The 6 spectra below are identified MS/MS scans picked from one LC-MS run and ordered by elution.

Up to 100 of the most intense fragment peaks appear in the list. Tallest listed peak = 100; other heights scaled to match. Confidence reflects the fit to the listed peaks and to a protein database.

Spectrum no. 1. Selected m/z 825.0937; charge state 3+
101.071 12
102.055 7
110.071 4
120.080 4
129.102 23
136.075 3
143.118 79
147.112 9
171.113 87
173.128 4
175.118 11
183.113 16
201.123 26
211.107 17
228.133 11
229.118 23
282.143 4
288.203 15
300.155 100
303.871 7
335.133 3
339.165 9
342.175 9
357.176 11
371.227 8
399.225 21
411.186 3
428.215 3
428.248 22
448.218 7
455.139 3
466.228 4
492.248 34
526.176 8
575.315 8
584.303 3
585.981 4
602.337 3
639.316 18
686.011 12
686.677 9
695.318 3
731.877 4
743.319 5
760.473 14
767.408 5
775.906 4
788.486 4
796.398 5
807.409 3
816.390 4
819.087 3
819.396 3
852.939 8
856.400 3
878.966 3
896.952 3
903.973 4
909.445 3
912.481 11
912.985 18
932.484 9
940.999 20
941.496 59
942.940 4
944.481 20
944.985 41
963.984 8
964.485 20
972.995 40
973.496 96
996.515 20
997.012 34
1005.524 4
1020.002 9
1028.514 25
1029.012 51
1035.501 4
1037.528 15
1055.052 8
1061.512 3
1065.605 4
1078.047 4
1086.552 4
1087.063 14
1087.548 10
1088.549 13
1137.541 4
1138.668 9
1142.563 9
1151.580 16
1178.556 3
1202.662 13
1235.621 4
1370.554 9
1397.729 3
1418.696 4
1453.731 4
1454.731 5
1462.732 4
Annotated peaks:
- 147.112: y1 +K
- 492.248: y4 +PTM(ox)
- 639.316: y5 +F
- 767.408: y6 +K
- 1065.605: y9 +GKI
- 1202.662: y10 +H
- 944.481: y17++
- 972.995: y18++ +G
- 1086.552: y20++ +VQ
- 171.113: b2 +AV
- 300.155: b3 +E
- 399.225: b4 +V
- 584.303: b6 +QG
- 796.398: b16++
- 852.939: b17++ +I
- 129.102: y1-H2O
- 428.248: y4-CH4SO
- 575.315: y5-CH4SO
- 1138.668: y10-CH4SO
- 912.481: y17-CH4SO++
- 940.999: y18-CH4SO++
- 963.984: y18-H2O++
- 964.485: y18-NH3++
- 1028.514: y19-NH3++
- 1078.047: y20-NH3++
- 1142.563: y21-NH3++
- 282.143: b3-H2O
- 1137.541: b12-NH3
- 695.318: b14-NH3++
- 143.118: a2
- 371.227: a4
- 339.165: EVQ-H2O internal
- 357.176: EVQ internal
- 101.071: imm Q
- 102.055: imm E
- 110.071: imm H
- 120.080: imm F
- 912.985: y17-CH4SO++ isotope
- 941.496: y18-CH4SO++ isotope
- 944.985: y17++ isotope
- 973.496: y18++ isotope
- 1029.012: y19-NH3++ isotope
- 1087.063: y20++ isotope
Best match: AVEVQGPSLESGDHGKIKFPTM(ox)K isolated at M+2 (95%)
Modifications: oxidation on M22; Chemical formula: C108H175N29O35S; Share of listed intensity explained: 68%; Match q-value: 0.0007; Protein match: Neuroblast differentiation-associated protein AHNAK (AHNAK, Q09666)

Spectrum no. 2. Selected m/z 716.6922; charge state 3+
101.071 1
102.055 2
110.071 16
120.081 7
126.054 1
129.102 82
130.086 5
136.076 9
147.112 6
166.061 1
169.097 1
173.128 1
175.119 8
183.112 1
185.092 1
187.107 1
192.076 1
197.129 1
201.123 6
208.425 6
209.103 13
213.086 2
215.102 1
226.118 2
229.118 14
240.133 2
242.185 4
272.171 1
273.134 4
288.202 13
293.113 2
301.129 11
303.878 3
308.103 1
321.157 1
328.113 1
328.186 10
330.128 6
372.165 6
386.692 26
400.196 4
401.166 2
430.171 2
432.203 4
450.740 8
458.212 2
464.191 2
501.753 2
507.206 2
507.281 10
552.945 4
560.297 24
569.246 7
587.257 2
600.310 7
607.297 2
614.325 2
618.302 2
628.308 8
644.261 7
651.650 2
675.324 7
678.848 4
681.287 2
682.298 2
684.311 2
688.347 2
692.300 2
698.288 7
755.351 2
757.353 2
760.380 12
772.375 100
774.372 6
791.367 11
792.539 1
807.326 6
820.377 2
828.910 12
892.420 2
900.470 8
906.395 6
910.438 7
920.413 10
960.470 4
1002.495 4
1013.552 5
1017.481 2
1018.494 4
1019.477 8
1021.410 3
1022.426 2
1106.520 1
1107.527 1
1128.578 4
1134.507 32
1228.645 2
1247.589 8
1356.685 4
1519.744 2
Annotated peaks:
- 175.119: y1 +R
- 272.171: y2 +P
- 432.203: y3 +C(cam)
- 560.297: y4 +K
- 675.324: y5 +D
- 772.375: y6 +P
- 386.692: y6++
- 900.470: y7 +K
- 450.740: y7++
- 1013.552: y8 +I
- 507.281: y8++
- 1128.578: y9 +D
- 614.325: y10++ +V
- 1356.685: y11 +E
- 678.848: y11++
- 1519.744: y12 +Y
- 760.380: y12++
- 828.910: y13++ +H
- 910.438: y14++ +Y
- 607.297: y14+++
- 1017.481: y16++ +DV
- 229.118: b2 +ID
- 328.186: b3 +V
- 628.308: b5 +YH
- 791.367: b6 +Y
- 920.413: b7 +E
- 1019.477: b8 +V
- 1134.507: b9 +D
- 1247.589: b10 +I
- 688.347: b11++ +K
- 755.351: y6-NH3
- 201.123: a2
- 600.310: a5
- 892.420: a7
- 185.092: PD-CO internal
- 187.107: DV-CO internal
- 213.086: PD internal
- 215.102: DV internal
- 242.185: IK internal
- 273.134: YH-CO internal
- 293.113: YE internal
- 301.129: YH internal
- 400.196: VYH internal
- 430.171: HYE internal
- 464.191: YHY internal
- 507.206: YEVD internal
- 102.055: imm E
- 110.071: imm H
- 136.076: imm Y
Best match: IDVYHYEVDIKPDKC(cam)PR isolated at M+1 (99%)
Modifications: carbamidomethylation on C15; Chemical formula: C96H147N25O29S; Share of listed intensity explained: 63%; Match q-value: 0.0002; Protein match: Protein argonaute-1 (AGO1, Q9UL18)

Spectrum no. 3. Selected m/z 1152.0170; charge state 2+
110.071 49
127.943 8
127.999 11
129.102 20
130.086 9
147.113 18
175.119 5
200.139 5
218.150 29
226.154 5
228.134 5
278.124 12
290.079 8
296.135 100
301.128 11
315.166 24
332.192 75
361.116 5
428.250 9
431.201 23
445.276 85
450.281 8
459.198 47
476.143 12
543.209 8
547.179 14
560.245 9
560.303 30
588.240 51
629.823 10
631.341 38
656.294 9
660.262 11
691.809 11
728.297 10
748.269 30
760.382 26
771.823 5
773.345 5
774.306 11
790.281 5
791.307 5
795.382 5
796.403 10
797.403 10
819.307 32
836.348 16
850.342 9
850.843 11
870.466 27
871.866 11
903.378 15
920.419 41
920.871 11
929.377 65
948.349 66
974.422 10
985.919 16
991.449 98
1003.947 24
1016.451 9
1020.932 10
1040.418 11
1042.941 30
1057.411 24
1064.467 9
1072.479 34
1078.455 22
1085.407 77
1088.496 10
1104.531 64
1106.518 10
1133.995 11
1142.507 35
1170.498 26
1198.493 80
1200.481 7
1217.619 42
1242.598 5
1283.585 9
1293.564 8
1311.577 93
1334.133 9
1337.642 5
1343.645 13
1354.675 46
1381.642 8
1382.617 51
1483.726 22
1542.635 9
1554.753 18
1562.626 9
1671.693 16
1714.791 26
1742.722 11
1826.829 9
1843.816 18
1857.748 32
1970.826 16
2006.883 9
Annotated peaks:
- 147.113: y1 +K
- 218.150: y2 +A
- 332.192: y3 +N
- 445.276: y4 +L
- 560.303: y5 +D
- 631.341: y6 +A
- 760.382: y7 +E
- 920.419: y8 +C(cam)
- 991.449: y9 +A
- 1104.531: y10 +I
- 1217.619: y11 +L
- 1354.675: y12 +H
- 1483.726: y13 +E
- 1554.753: y14 +A
- 1714.791: y15 +C(cam)
- 1843.816: y16 +E
- 2006.883: y17 +Y
- 1003.947: y17++
- 1072.479: y18++ +H
- 296.135: b3 +TGH
- 459.198: b4 +Y
- 588.240: b5 +E
- 748.269: b6 +C(cam)
- 819.307: b7 +A
- 948.349: b8 +E
- 1085.407: b9 +H
- 1198.493: b10 +L
- 1311.577: b11 +I
- 656.294: b11++
- 1382.617: b12 +A
- 691.809: b12++
- 1542.635: b13 +C(cam)
- 771.823: b13++
- 1671.693: b14 +E
- 836.348: b14++
- 1742.722: b15 +A
- 871.866: b15++
- 1857.748: b16 +D
- 929.377: b16++
- 1970.826: b17 +L
- 985.919: b17++
- 1042.941: b18++ +N
- 1078.455: b19++ +A
- 129.102: y1-H2O
- 130.086: y1-NH3
- 200.139: y2-H2O
- 315.166: y3-NH3
- 428.250: y4-NH3
- 903.378: y8-NH3
- 974.422: y9-NH3
- 1337.642: y12-NH3
- 278.124: b3-H2O
- 1293.564: b11-H2O
- 431.201: a4
- 560.245: a5
- 791.307: a7
- 1057.411: a9
- 1170.498: a10
- 1283.585: a11
- 1142.507: prec-H2O++
- 228.134: LN internal
- 290.079: EC(cam) internal
- 301.128: HY internal
- 361.116: EC(cam)A internal
- 476.143: C(cam)EAD internal
- 110.071: imm H
Best match: TGHYEC(cam)AEHLIAC(cam)EADLNAK isolated at M+1 (99%)
Modifications: carbamidomethylation on C6 and carbamidomethylation on C13; Chemical formula: C96H148N28O34S2; Share of listed intensity explained: 86%; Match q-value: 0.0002; Protein match: Ankyrin repeat domain-containing protein 1 (ANKRD1, Q15327)

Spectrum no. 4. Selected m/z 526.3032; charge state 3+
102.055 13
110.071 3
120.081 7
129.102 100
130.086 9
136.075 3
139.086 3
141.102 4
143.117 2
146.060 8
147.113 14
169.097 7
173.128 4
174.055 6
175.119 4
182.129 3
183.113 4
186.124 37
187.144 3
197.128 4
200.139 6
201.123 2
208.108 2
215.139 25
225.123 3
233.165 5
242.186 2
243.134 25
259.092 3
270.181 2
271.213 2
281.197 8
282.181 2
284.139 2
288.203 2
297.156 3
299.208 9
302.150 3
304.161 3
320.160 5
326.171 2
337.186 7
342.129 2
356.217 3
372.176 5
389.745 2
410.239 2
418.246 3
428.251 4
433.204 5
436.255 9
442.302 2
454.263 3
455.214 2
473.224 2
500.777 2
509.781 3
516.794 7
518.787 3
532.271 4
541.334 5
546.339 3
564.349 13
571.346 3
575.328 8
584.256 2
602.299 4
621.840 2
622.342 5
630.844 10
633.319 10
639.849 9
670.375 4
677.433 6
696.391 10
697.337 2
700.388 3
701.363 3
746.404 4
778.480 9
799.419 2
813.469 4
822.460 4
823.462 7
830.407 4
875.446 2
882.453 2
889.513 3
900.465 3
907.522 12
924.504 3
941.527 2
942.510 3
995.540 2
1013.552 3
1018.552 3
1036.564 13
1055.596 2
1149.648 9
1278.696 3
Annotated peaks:
- 147.113: y1 +K
- 337.186: y2 +W(kyn)
- 169.097: y2++
- 436.255: y3 +V
- 564.349: y4 +K
- 677.433: y5 +I
- 778.480: y6 +T
- 389.745: y6++
- 907.522: y7 +E
- 454.263: y7++
- 1036.564: y8 +E
- 518.787: y8++
- 1149.648: y9 +L
- 575.328: y9++
- 1278.696: y10 +E
- 639.849: y10++
- 696.391: y11++ +I
- 186.124: b2 +GK
- 299.208: b3 +I
- 428.251: b4 +E
- 541.334: b5 +L
- 670.375: b6 +E
- 799.419: b7 +E
- 900.465: b8 +T
- 1013.552: b9 +I
- 129.102: y1-H2O
- 130.086: y1-NH3
- 320.160: y2-NH3
- 418.246: y3-H2O
- 546.339: y4-H2O
- 889.513: y7-H2O
- 1018.552: y8-H2O
- 509.781: y8-H2O++
- 630.844: y10-H2O++
- 281.197: b3-H2O
- 282.181: b3-NH3
- 141.102: b3-H2O++
- 410.239: b4-H2O
- 882.453: b8-H2O
- 995.540: b9-H2O
- 271.213: a3
- 187.144: TI-CO internal
- 197.128: TI-H2O internal
- 215.139: TI internal
- 225.123: IE-H2O internal
- 242.186: KI internal
- 243.134: IE internal
- 259.092: EE internal
- 356.217: IEL internal
- 372.176: ELE internal
- 442.302: TIKV internal
- 473.224: LEET internal
- 102.055: imm E
Best match: GKIELEETIKVW(kyn)K (90%)
Modifications: oxidation to kynurenine on W12; Chemical formula: C72H121N17O22; Error: +0.4 ppm; Share of listed intensity explained: 73%; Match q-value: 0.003; Protein match: NADH dehydrogenase [ubiquinone] 1 alpha subcomplex subunit 6 (NDUFA6, P56556)

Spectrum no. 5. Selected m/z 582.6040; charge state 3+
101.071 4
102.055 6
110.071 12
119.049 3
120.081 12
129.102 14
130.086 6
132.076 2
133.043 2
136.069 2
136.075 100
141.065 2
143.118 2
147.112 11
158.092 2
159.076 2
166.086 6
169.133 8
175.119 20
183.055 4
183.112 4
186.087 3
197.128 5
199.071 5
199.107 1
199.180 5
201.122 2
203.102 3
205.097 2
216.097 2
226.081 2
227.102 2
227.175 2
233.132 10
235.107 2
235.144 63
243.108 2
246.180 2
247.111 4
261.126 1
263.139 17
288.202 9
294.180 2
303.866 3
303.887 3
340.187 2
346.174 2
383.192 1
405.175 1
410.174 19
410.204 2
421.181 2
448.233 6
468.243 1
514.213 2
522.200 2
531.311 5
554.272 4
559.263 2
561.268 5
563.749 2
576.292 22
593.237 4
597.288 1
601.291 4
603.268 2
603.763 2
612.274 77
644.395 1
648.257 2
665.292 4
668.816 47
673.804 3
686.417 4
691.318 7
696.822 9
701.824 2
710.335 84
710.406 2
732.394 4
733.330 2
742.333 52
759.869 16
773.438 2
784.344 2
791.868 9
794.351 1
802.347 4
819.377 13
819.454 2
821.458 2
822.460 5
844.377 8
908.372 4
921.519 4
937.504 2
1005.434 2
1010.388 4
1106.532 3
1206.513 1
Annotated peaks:
- 175.119: y1 +R
- 288.202: y2 +I
- 448.233: y3 +C(cam)
- 576.292: y4 +Q
- 691.318: y5 +D
- 819.377: y6 +Q
- 514.213: y8++ +AD(na)
- 563.749: y9++ +V
- 612.274: y10++ +P
- 668.816: y11++ +L
- 742.333: y12++ +M(ox)
- 791.868: y13++ +V
- 263.139: b2 +YV
- 410.174: b3 +M(ox)
- 158.092: y1-NH3
- 559.263: y4-NH3
- 802.347: y6-NH3
- 1010.388: y8-NH3
- 1206.513: y10-NH3
- 603.268: y10-H2O++
- 603.763: y10-NH3++
- 710.335: y12-CH4SO++
- 733.330: y12-H2O++
- 759.869: y13-CH4SO++
- 346.174: b3-CH4SO
- 235.144: a2
- 561.268: prec-CH4SO+++
- 169.133: PV-CO internal
- 197.128: PV internal
- 233.132: M(ox)L-CO internal
- 247.111: VM(ox) internal
- 261.126: M(ox)L internal
- 405.175: PVAD(na) internal
- 648.257: PVAD(na)QD internal
- 101.071: imm Q
- 133.043: imm C(cam)
- 136.075: imm Y
Best match: YVM(ox)LPVADQDQC(cam)IR plus a sodium ion in place of a proton (+21.982 Da), site not determined (90%)
Protein match: Haptoglobin (HP, P00738)

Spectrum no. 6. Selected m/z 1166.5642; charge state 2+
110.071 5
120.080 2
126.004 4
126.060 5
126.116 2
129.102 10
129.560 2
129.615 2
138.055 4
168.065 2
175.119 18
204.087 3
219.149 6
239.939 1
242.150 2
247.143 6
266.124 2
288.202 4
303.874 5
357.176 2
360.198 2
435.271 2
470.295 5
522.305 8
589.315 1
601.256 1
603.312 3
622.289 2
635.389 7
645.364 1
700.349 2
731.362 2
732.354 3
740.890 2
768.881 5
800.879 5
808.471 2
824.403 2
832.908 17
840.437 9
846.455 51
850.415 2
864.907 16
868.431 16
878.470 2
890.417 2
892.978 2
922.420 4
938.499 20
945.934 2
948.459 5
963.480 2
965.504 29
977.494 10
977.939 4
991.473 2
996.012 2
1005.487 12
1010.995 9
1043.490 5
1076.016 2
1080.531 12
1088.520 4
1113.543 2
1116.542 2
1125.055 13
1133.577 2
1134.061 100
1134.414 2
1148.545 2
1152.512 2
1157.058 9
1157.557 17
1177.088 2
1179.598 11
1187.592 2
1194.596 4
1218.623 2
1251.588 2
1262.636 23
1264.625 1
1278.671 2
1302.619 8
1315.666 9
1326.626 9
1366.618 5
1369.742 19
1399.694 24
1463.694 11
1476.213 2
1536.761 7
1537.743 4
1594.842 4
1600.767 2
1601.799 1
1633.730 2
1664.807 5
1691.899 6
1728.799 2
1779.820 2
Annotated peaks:
- 175.119: y1 +R
- 288.202: y2 +I
- 435.271: y3 +F
- 522.305: y4 +S
- 635.389: y5 +I
- 878.470: y7 +NE
- 965.504: y8 +S
- 1080.531: y9 +D
- 1179.598: y10 +V
- 1326.626: y11 +M(ox)
- 1463.694: y12 +H
- 732.354: y12++
- 800.879: y13++ +H
- 1728.799: y15 +GA
- 864.907: y15++
- 922.420: y16++ +D
- 247.143: b2 +FV
- 603.312: b5 +LQD
- 868.431: b8 +GAH
- 1005.487: b9 +H
- 1152.512: b10 +M(ox)
- 1251.588: b11 +V
- 1366.618: b12 +D
- 1262.636: y11-CH4SO
- 1399.694: y12-CH4SO
- 700.349: y12-CH4SO++
- 1536.761: y13-CH4SO
- 768.881: y13-CH4SO++
- 1664.807: y15-CH4SO
- 832.908: y15-CH4SO++
- 890.417: y16-CH4SO++
- 977.939: y17-NH3++
- 850.415: b8-H2O
- 1088.520: b10-CH4SO
- 1187.592: b11-CH4SO
- 1302.619: b12-CH4SO
- 219.149: a2
- 840.437: a8
- 977.494: a9
- 1134.061: prec-CH4SO++
- 1157.058: prec-H2O++
- 1157.557: prec-NH3++
- 266.124: GAH internal
- 357.176: LQD internal
- 110.071: imm H
- 120.080: imm F
Best match: FVLQDGAHHM(ox)VDSNEISFIR isolated at M+1 (99%)
Modifications: oxidation on M10; Chemical formula: C102H155N29O32S; Share of listed intensity explained: 65%; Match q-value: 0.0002; Protein match: Elongation factor G, mitochondrial (GFM1, Q96RP9)

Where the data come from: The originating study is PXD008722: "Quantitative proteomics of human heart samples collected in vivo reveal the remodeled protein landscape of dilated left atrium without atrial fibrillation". Sample organism: Homo sapiens. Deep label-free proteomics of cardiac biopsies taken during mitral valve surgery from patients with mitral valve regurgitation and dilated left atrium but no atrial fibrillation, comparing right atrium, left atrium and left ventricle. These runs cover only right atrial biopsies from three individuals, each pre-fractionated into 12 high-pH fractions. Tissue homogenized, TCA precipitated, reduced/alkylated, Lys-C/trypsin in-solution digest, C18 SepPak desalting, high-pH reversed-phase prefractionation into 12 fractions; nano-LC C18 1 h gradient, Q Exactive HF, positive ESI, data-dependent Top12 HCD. Digestion of the proteins employed trypsin. Note that fragmentation was by HCD.